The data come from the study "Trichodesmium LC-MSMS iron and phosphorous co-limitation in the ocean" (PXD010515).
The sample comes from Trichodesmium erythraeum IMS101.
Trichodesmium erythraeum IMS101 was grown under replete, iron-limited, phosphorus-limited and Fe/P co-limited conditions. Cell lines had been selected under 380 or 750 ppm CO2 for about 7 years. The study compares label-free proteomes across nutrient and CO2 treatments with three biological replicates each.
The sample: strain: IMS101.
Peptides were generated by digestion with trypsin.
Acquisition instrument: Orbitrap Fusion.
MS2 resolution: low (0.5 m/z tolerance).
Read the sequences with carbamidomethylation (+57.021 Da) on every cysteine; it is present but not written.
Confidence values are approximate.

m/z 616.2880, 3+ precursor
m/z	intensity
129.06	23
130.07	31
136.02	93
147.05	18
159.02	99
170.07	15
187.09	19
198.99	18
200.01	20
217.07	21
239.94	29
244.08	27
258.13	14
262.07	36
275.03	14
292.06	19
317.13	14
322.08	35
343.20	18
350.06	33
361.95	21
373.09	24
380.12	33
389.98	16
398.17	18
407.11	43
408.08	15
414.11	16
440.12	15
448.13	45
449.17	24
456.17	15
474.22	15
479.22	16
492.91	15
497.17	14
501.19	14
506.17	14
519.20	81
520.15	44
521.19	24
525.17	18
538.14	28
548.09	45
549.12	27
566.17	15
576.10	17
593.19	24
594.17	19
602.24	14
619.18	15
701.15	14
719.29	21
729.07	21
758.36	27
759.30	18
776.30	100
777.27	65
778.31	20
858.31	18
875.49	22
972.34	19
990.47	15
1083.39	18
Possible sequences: {"ESYWYQDVGTVASVDK": 0.99}
Theoretical neutral mass: 1845.8421 Da
Protein's organism: Trichodesmium erythraeum
Precursor neutral mass: 1845.842 Da
What each peak is:
- y1-H2O+, 129.06
- y1-NH3+, 130.07
- imm Y, 136.02
- y1+, 147.05
- imm W, 159.02
- b2-H2O+, 198.99
- b2+, 217.07
- y2-H2O+, 244.08
- y2+, 262.07
- b3+, 380.12
- y4+, 448.13
- y5-H2O+, 501.19
- y5+, 519.20
- a4+, 538.14
- b4-H2O+, 548.09
- b4+, 566.17
- y7+, 719.29
- y8-H2O+, 758.36
- y8+, 776.30
- y8+ M+1, 777.27
- y9+, 875.49
- b7+, 972.34
- y10+, 990.47